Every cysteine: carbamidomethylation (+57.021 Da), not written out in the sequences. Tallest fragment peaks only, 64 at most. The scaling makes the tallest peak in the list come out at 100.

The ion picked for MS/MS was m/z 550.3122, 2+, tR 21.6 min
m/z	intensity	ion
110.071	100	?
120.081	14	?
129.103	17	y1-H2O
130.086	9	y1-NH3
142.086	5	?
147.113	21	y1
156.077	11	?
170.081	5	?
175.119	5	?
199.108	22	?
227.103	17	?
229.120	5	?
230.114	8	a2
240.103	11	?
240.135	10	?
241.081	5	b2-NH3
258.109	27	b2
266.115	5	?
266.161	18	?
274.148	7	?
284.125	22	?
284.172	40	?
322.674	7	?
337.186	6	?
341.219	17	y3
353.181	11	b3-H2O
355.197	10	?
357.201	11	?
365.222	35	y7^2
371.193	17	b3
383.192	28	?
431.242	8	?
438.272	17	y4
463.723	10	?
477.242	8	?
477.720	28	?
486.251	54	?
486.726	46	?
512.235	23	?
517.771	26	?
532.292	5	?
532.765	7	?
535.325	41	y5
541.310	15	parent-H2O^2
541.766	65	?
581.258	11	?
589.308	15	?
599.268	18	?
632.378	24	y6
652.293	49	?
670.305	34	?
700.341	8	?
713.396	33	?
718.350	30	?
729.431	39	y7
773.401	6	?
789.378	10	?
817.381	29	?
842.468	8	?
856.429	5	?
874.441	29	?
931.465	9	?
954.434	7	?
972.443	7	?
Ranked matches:
1. QELPPPPPPK, 0.99
Molecular formula: C52H82N12O14; Calculated mass: 1098.6073 Da; Precursor error: +2.3 ppm; Explained intensity: 24%; Cleavages seen: 7 of 9; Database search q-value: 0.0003; Protein: Utrophin (Utrn, E9Q6R7); Position in protein: 669-678; Observed mass: 1098.610 Da

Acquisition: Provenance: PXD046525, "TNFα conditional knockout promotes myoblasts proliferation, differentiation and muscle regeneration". Sample origin: Mus musculus. The peptides result from digestion with trypsin. Note that the data were acquired on Orbitrap Exploris 480 with HCD fragmentation.